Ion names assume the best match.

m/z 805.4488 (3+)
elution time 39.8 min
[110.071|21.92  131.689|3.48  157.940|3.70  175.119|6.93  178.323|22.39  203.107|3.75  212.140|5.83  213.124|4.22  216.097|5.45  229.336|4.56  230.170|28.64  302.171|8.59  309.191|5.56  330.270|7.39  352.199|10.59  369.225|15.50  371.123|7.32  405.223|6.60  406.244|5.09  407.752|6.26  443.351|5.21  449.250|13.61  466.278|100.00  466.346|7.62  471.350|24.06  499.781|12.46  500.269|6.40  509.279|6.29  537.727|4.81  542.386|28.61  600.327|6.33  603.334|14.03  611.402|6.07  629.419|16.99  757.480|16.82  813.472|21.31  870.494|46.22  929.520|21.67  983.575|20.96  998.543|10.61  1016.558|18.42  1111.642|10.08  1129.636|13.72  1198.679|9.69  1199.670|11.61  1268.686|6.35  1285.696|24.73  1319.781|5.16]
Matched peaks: y1 +R at 175.119 | y3 +PP at 369.225 | y4 +P at 466.278 | y5 +H at 603.334 | y5^2 at 302.171 | y7 +PI at 813.472 | y8 +G at 870.494 | y9 +L at 983.575 | y10 +Q at 1111.642 | y11 +S at 1198.679 | y12 +S at 1285.696 | b2 +K(+229.16)L at 471.350 | b3 +A at 542.386 | b4 +S at 629.419 | b5 +Q at 757.480 | b6^2 +G at 407.752 | b7 +D at 929.520 | b8 +S at 1016.558 | b9 +I at 1129.636 | y3-NH3 at 352.199 | y4-NH3 at 449.250 | y12-NH3 at 1268.686 | b4-H2O at 611.402 | b8-H2O at 998.543 | b8-H2O^2 at 499.781 | b8-NH3^2 at 500.269 | b10-NH3^2 at 600.327 | a1 at 330.270 | a2 at 443.351 | SQ internal at 216.097 | GPIH internal at 405.223 | immonium H at 110.071 | cleaved tag at 230.170
Putative IDs:
1) K(+229.16)LASQGDSISSQLGPIHPPPR 95%
2) (+229.16)-KLASQGDSISSQLGPIHPPPR 5%
Too few site-determining ions to place the modification firmly.
Mods: a TMT 6/10/11-plex tag on K1 | Bond coverage: 17 of 20 | Source protein: Far upstream element-binding protein 2 (KHSRP, Q92945) | Organism: Homo sapiens | Neutral mass: 2413.325 Da

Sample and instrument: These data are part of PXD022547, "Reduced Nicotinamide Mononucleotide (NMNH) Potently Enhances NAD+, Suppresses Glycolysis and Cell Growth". Organism: Homo sapiens. Experimental condition: material: cultured cells. The digest was prepared with trypsin. Acquisition details: instrument Orbitrap Fusion Lumos, fragmentation HCD.